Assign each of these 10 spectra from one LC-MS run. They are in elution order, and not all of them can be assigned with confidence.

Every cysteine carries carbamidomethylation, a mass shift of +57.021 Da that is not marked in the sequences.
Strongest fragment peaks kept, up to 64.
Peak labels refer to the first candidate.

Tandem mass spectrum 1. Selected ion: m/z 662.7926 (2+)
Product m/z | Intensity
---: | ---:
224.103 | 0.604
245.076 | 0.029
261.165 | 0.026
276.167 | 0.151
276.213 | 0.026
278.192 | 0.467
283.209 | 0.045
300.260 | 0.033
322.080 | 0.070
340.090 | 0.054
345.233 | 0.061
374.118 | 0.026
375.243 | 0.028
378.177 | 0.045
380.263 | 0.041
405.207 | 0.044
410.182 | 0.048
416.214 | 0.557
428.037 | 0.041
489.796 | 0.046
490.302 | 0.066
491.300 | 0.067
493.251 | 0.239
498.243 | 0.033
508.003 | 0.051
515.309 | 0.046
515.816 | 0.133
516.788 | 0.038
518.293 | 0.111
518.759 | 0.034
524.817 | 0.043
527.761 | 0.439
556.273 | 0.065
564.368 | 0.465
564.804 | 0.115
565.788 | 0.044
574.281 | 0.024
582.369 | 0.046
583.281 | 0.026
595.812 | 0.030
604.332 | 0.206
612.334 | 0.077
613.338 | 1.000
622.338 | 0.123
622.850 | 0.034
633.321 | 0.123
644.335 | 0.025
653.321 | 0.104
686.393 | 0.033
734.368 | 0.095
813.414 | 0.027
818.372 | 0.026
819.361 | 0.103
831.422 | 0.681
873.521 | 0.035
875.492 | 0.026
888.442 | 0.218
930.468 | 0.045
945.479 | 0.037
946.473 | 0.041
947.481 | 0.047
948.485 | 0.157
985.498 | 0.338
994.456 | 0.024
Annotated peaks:
  276.167 y2 +TR
  405.207 y3 +E
  518.293 y4 +L
  633.321 y5 +D
  734.368 y6 +T
  831.422 y7 +P
  416.214 y7^2+
  888.442 y8 +G
  985.498 y9 +P
  493.251 y9^2+
  340.090 b3 +ATS[Phospho]
  813.414 y7-H2O
  527.761 y10-H3PO4^2+
  322.080 b3-H2O
Rank 1: ATS[Phospho]PGPTDLETR
Certainty: 95%
Next best: none found
Source protein: Centrosome-associated protein 350 (CEP350, Q5VT06)
Species: Homo sapiens

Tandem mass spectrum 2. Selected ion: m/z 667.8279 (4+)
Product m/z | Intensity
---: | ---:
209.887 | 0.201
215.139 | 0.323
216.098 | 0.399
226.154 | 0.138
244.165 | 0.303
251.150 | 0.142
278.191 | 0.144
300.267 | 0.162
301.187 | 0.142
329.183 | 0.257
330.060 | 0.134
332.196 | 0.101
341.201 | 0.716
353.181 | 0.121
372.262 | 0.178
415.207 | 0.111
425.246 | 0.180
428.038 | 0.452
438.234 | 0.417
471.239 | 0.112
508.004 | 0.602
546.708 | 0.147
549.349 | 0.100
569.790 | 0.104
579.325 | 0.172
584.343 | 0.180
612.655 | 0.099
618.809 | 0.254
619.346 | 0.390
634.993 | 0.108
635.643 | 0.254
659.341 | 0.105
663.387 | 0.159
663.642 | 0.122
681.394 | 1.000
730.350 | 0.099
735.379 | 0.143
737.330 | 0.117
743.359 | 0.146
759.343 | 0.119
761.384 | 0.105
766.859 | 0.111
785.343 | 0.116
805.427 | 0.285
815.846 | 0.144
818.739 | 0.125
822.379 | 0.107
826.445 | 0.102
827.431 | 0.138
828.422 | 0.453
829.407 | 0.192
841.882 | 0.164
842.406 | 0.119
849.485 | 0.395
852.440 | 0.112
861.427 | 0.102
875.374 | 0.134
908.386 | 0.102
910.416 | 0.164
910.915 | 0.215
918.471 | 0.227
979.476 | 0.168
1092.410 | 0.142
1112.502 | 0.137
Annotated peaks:
  244.165 y2 +PK
  372.262 y3 +K
  584.343 y5 +PD
  681.394 y6 +P
  341.201 y6^2+
  849.485 y8 +PA
  425.246 y8^2+
  805.427 y15^2+
  918.471 y17^2+ +PE
  612.655 y17^3+
  216.098 b3 +SGA
  329.183 b4 +I
  579.325 b6 +LH
  785.343 b15^2+
  841.882 b16^2+ +L
  910.416 b17^2+ +H
  226.154 y2-H2O
  663.387 y6-H2O
  332.196 y6-H2O^2+
  735.379 b8-H3PO4
  861.427 b17-H3PO4^2+
  301.187 a4
  251.150 int. LH
  438.234 int. PPDK
  910.915 b17^2+ 13C
Rank 1: SGAILHSS[Phospho]PESASHQLHPAPPDKPK
Certainty: 80%
Next best: SGAILHS[Phospho]SPESASHQLHPAPPDKPK (20%)
Positional isomers that this scan does not fully resolve.
Source protein: Leucine zipper putative tumor suppressor 1 (LZTS1, Q9Y250)
Species: Homo sapiens

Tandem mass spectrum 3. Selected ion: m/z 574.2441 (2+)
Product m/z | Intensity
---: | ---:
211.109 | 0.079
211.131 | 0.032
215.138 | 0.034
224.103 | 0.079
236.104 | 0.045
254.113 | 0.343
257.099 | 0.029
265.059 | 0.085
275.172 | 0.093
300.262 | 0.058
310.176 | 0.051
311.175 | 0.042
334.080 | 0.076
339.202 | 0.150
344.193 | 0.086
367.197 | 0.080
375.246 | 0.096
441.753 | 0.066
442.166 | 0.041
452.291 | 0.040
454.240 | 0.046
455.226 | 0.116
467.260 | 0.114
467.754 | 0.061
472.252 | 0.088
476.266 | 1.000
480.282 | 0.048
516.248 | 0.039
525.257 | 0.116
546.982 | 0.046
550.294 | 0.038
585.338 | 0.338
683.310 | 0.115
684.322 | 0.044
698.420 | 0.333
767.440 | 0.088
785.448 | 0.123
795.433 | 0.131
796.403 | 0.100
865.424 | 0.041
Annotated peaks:
  275.172 y3 +GAK
  442.166 y4 +S[Phospho]
  683.310 y6 +LQ
  796.403 y7 +L
  265.059 b2 +S[Phospho]P
  344.193 y4-H3PO4
  472.252 y5-H3PO4
  585.338 y6-H3PO4
  698.420 y7-H3PO4
  785.448 y8-H3PO4
  865.424 y8-H2O
  441.753 y9-H3PO4^2+
  254.113 b3-H3PO4
  334.080 b3-H2O
  367.197 b4-H3PO4
  480.282 b5-H3PO4
  525.257 parent-H3PO4^2+
Rank 1: S[Phospho]PSLLQS[Phospho]GAK
Certainty: 99%
Next best: none found
Source protein: Myb-binding protein 1A (MYBBP1A, Q9BQG0)
Species: Homo sapiens

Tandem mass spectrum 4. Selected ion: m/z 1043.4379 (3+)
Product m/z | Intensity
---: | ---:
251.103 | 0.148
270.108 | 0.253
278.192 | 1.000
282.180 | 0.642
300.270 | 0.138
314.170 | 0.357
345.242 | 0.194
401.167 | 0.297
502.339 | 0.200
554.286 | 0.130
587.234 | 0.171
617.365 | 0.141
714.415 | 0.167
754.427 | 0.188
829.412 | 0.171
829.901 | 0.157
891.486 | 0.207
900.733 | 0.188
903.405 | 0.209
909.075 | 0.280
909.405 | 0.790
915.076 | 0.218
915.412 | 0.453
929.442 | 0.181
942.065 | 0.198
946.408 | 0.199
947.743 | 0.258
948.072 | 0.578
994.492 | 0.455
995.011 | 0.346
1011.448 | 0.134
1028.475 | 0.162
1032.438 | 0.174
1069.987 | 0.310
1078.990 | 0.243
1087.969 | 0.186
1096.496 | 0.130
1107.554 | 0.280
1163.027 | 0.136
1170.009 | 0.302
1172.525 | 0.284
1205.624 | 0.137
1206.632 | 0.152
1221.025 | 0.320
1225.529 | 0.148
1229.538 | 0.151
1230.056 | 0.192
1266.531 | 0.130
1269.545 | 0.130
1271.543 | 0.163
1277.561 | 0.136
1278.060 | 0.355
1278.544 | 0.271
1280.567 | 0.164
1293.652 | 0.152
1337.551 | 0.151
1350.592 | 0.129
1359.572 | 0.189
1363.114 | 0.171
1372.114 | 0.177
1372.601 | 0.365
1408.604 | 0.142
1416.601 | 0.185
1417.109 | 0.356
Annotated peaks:
  502.339 y4
  617.365 y5 +D
  754.427 y6 +H
  891.486 y7 +H
  1107.554 y9 +SE
  554.286 y9^2+
  1206.632 y10 +V
  1293.652 y11 +S
  829.412 y14^2+ +SNY
  929.442 y16^2+ +AE
  1221.025 y21^2+
  1278.544 y22^2+ +D
  947.743 y25^3+ +PST
  1028.475 y18-H3PO4^2+
  1229.538 y22-H3PO4^2+
  1269.545 y22-H2O^2+
  1372.114 y25-H3PO4^2+
  270.108 b3-H2O
  401.167 int. PSTD
  587.234 int. PSTDGE
  948.072 y25^3+ 13C
Rank 1: GTEPSTDGETS[Phospho]EAESNYSVSEHHDTILR
Certainty: 90%
Next best: GTEPSTDGET[Phospho]SEAESNYSVSEHHDTILR (5%)
Positional isomers that this scan does not fully resolve.
Source protein: Deoxynucleotidyltransferase terminal-interacting protein 2 (DNTTIP2, Q5QJE6)
Species: Homo sapiens

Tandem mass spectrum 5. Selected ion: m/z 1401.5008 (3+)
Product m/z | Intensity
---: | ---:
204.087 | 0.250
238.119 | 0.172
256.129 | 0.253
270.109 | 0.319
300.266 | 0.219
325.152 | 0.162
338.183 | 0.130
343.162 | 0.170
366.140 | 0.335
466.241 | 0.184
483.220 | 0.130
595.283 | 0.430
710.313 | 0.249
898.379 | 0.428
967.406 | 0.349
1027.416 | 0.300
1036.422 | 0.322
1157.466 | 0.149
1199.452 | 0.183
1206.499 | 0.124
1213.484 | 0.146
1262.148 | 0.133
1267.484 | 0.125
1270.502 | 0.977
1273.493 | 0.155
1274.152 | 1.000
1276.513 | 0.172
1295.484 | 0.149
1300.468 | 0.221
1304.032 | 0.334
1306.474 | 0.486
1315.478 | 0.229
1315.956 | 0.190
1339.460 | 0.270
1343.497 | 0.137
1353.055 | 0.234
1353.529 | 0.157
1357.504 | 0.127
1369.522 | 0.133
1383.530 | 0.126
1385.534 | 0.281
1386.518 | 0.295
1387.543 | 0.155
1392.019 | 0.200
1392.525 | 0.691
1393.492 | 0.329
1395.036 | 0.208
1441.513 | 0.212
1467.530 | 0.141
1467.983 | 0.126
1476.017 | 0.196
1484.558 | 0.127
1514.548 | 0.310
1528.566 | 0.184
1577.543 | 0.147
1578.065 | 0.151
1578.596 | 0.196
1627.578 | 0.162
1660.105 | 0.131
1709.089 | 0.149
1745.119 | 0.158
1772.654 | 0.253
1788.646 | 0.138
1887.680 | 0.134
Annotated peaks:
  338.183 y2 +YR
  466.241 y3 +Q
  595.283 y4 +E
  710.313 y5 +D
  898.379 y7 +GM
  1027.416 y8 +E
  1213.484 y10 +GE
  1270.502 y11 +G
  1385.534 y12 +D
  1772.654 y15 +EEE
  1887.680 y16 +D
  1343.497 y23-H3PO4^2+
  1392.019 y24-H3PO4^2+
  1476.017 y25-NH3^2+
  1627.578 y28-NH3^2+
  1709.089 y29-NH3^2+
  325.152 b4-H3PO4
  238.119 int. PGT-H2O
  256.129 int. PGT
  343.162 int. PGTS
Rank 1: TS[Phospho]PGTSSAYTSDSPGS[Phospho]YHNEEDEEEDGGEEGMDEQYR
Certainty: 25%
Next best: TSPGTSS[Phospho]AYTSDSPGS[Phospho]YHNEEDEEEDGGEEGMDEQYR (10%); TSPGTSSAYTSDS[Phospho]PGS[Phospho]YHNEEDEEEDGGEEGMDEQYR (10%); TSPGTS[Phospho]SAYTSDSPGS[Phospho]YHNEEDEEEDGGEEGMDEQYR (5%)
Positional isomers that this scan does not fully resolve.

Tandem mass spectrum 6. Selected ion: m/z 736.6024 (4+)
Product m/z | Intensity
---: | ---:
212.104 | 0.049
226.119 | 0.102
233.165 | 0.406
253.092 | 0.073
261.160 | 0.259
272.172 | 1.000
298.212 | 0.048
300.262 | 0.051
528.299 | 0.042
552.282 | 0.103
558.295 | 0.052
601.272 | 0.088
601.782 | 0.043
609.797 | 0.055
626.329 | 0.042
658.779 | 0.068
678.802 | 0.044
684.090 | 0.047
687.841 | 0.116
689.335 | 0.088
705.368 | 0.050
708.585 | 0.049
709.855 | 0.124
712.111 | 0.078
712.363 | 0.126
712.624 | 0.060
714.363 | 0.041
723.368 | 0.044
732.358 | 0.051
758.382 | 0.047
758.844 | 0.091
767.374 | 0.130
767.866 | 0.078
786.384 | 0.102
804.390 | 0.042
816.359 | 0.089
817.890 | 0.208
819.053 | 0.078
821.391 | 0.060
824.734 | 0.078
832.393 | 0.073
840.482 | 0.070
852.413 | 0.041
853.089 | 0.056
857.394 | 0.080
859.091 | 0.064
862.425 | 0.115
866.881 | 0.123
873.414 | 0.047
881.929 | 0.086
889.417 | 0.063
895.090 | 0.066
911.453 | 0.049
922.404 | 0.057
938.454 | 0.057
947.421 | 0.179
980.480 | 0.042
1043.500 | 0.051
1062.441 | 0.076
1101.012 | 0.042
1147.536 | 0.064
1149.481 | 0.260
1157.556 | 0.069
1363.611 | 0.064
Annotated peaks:
  272.172 y2 +PR
  601.272 y9^2+
  658.779 y10^2+ +D
  758.844 y12^2+ +SI
  816.359 y13^2+ +D
  866.881 y14^2+ +T
  819.053 y20^3+
  857.394 y21^3+ +D
  895.090 y22^3+ +L
  261.160 b2 +LF
  626.329 b5 +LDH
  714.363 b12^2+
  552.282 y9-H3PO4^2+
  609.797 y10-H3PO4^2+
  709.855 y12-H3PO4^2+
  767.374 y13-H3PO4^2+
  817.890 y14-H3PO4^2+
  881.929 y15-H3PO4^2+
  922.404 y15-NH3^2+
  980.480 b17-NH3^2+
  233.165 a2
  712.111 parent-H3PO4^4+
  253.092 int. DH
  712.363 parent-H3PO4^4+ 13C
Rank 1: LFLDHDKTLQTDSIDSFETQRT[Phospho]PR
Certainty: 85%
Next best: LFLDHDKTLQTDSIDS[Phospho]FETQRTPR (10%)
Positional isomers that this scan does not fully resolve.
Source protein: Retinoblastoma-associated protein (RB1, P06400)
Species: Homo sapiens

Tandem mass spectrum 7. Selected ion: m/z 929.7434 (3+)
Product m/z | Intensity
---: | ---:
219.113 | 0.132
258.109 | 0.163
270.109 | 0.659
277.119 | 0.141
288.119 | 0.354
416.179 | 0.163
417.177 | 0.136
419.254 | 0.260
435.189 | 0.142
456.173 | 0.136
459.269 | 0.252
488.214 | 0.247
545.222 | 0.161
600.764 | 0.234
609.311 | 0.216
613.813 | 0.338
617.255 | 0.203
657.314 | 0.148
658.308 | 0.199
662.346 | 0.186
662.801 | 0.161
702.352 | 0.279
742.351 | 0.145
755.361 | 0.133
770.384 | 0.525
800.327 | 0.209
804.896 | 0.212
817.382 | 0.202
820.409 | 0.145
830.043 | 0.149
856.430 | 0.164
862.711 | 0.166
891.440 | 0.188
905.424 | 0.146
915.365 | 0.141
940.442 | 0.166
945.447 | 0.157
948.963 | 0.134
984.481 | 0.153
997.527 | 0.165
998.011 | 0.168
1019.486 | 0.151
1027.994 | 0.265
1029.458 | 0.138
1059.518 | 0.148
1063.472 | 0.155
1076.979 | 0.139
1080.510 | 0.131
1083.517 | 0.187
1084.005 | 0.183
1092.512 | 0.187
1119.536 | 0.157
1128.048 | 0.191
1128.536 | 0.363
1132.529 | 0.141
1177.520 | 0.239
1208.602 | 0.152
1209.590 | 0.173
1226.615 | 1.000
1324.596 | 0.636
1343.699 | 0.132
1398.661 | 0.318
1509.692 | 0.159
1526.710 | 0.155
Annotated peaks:
  800.327 y7
  915.365 y8 +D
  1324.596 y12
  662.801 y12^2+
  940.442 y18^2+
  1076.979 y21^2+ +SAD
  288.119 b3 +GTE
  435.189 b4 +F
  459.269 y4-H3PO4
  702.352 y7-H3PO4
  817.382 y8-H3PO4
  945.447 y9-H3PO4
  1226.615 y12-H3PO4
  613.813 y12-H3PO4^2+
  1398.661 y14-H3PO4
  1526.710 y15-H3PO4
  820.409 y16-H3PO4^2+
  891.440 y18-H3PO4^2+
  948.963 y19-H3PO4^2+
  984.481 y20-H3PO4^2+
  1027.994 y21-H3PO4^2+
  1092.512 y22-H3PO4^2+
  1128.048 y23-H3PO4^2+
  270.109 b3-H2O
  417.177 b4-H2O
  488.214 b5-H2O
  617.255 b6-H2O
  219.113 int. FA
  258.109 int. ADA
  277.119 int. EF
Rank 1: GTEFAESADAALQGDPALQDAGDSS[Phospho]RK
Certainty: 55%
Next best: GTEFAESADAALQGDPALQDAGDS[Phospho]SRK (40%)
Positional isomers that this scan does not fully resolve.
Source protein: Glycophorin-C (GYPC, P04921)
Species: Homo sapiens

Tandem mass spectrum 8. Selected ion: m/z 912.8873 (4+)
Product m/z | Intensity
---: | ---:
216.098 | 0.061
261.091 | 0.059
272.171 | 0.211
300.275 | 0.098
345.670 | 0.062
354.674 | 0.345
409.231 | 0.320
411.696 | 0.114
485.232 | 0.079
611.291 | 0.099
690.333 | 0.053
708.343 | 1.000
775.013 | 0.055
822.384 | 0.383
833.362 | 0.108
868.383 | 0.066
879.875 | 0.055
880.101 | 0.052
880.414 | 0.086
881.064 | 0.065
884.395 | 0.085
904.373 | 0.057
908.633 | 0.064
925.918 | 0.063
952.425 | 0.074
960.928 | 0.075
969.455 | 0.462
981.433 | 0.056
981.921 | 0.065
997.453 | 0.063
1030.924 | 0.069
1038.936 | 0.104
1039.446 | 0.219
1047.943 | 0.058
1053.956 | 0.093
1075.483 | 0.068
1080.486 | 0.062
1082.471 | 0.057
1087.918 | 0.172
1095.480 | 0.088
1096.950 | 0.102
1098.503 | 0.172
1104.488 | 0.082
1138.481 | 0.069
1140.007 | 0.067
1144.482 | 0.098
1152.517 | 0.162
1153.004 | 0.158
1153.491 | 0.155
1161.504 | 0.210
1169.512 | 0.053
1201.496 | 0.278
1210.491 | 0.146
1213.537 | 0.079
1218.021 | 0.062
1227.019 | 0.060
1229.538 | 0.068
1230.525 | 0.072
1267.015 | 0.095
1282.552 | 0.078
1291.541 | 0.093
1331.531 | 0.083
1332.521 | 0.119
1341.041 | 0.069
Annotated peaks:
  272.171 y2 +PR
  409.231 y3 +H
  611.291 y5 +SD
  708.343 y6 +P
  354.674 y6^2+
  822.384 y7 +N
  411.696 y7^2+
  969.455 y8 +F
  485.232 y8^2+
  1098.503 y9 +E
  1229.538 y10 +M
  884.395 y22^3+
  981.921 b16^2+
  1096.950 b18^2+ +DD
  1153.491 b19^2+ +L
  1210.491 b20^2+ +N
  690.333 y6-H2O
  345.670 y6-H2O^2+
  952.425 y8-NH3
  1080.486 y9-H2O
  1047.943 b18-H3PO4^2+
  1087.918 b18-H2O^2+
  1104.488 b19-H3PO4^2+
  1144.482 b19-H2O^2+
  1161.504 b20-H3PO4^2+
  1201.496 b20-H2O^2+
  1227.019 b21-H3PO4^2+
  1267.015 b21-H2O^2+
  1291.541 b22-H3PO4^2+
  1331.531 b22-H2O^2+
  908.633 parent-NH3^4+
  261.091 int. ME
Rank 1: EDT[Phospho]GCNLQHISDRENIDDLNMEFNPSDHPR
Certainty: 45%
Next best: EDTGCNLQHIS[Phospho]DRENIDDLNMEFNPSDHPR (40%)
Positional isomers that this scan does not fully resolve.
Source protein: Cyclin-Y (CCNY, Q8ND76)
Species: Homo sapiens

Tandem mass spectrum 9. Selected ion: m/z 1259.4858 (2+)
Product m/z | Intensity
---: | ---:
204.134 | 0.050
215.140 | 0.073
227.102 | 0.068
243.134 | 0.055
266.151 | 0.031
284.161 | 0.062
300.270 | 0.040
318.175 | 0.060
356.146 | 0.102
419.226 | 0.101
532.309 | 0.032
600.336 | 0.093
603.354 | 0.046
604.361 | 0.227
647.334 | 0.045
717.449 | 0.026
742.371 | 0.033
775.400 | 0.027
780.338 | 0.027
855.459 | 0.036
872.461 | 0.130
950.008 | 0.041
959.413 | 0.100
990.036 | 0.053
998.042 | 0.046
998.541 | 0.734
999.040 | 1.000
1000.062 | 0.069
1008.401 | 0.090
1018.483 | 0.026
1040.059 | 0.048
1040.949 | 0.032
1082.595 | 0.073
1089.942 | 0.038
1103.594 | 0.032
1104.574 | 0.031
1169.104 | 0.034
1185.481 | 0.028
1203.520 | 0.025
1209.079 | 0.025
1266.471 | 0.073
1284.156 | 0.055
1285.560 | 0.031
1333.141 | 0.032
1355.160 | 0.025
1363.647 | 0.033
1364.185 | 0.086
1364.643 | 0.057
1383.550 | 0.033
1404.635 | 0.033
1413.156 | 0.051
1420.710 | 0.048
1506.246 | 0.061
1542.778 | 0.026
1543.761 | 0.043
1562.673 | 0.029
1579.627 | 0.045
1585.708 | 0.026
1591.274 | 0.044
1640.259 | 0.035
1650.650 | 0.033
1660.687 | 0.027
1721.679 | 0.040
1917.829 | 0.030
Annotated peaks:
  204.134 y2 +GK
  318.175 y3 +N
  419.226 y4 +T
  532.309 y5 +I
  647.334 y6 +D
  775.400 y7 +Q
  1018.483 y9 +DQ
  1185.481 y10 +S[Phospho]
  243.134 b2 +EL
  1383.550 y12-H3PO4
  215.140 a2
Rank 1: ELYPEEFET[Phospho]DS[Phospho]DQQDITNGK
Certainty: 75%
Next best: ELY[Phospho]PEEFETDS[Phospho]DQQDITNGK (15%)
Positional isomers that this scan does not fully resolve.
Source protein: Uncharacterized protein NKAPD1 (NKAPD1, Q6ZUT1)
Species: Homo sapiens

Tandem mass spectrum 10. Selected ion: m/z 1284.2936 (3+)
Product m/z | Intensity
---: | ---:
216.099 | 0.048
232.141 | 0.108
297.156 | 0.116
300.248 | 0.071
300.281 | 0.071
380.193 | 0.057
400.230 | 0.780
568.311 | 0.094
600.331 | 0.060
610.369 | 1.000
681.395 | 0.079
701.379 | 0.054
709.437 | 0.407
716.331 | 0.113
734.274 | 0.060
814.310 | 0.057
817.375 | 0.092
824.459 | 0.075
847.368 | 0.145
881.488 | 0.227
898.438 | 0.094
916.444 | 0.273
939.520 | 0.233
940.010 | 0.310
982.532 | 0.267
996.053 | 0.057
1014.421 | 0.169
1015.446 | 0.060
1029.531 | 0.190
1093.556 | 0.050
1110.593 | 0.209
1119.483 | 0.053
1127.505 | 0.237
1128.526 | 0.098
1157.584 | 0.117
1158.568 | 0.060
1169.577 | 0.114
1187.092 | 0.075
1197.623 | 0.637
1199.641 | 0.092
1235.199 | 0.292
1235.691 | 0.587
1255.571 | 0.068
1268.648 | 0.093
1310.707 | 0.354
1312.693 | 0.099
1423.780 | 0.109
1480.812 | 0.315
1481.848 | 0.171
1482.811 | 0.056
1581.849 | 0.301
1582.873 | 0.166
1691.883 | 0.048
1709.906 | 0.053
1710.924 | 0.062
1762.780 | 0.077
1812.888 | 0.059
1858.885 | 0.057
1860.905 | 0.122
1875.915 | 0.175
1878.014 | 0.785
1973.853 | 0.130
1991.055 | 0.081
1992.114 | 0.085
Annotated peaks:
  232.141 y2 +GR
  400.230 y4 +PA
  610.369 y6 +PL
  709.437 y7 +V
  824.459 y8 +D
  881.488 y9 +G
  982.532 y10 +T
  1110.593 y11 +Q
  1197.623 y12 +S
  1310.707 y13 +L
  1423.780 y14 +L
  1480.812 y15 +G
  1581.849 y16 +T
  1709.906 y17 +Q
  1878.014 y19 +PA
  939.520 y19^2+
  996.053 y20^2+ +L
  814.310 b6
  1014.421 b8 +TV
  1127.505 b9 +I
  1255.571 b10 +Q
  1973.853 b16
  1093.556 y11-NH3
  1691.883 y17-H2O
  1812.888 y34-H3PO4^2+
  716.331 b6-H3PO4
  817.375 b7-H3PO4
  916.444 b8-H3PO4
  1029.531 b9-H3PO4
  1157.584 b10-H3PO4
  1762.780 b15-H3PO4
  216.099 int. SQ
  297.156 int. PAQ
  568.311 int. PAQTGL
  1710.924 y17 13C
Rank 1: KS[Phospho]M[Oxidation]EELTVIQCTSQELPAQTGLLSQTGDVPLPAGR
Certainty: 98%
Next best: none found
Source protein: Uncharacterized protein FLJ45252 (Q6ZSR9)
Species: Homo sapiens

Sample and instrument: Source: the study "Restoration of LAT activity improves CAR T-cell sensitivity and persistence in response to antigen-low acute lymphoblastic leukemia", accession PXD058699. Taxonomy: Homo sapiens. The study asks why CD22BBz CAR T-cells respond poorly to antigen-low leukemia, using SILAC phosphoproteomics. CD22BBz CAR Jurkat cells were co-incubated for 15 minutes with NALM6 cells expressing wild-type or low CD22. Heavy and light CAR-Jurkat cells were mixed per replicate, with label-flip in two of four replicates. The sample was digested using trypsin. Fragmentation by HCD; spectra measured on Q Exactive HF-X.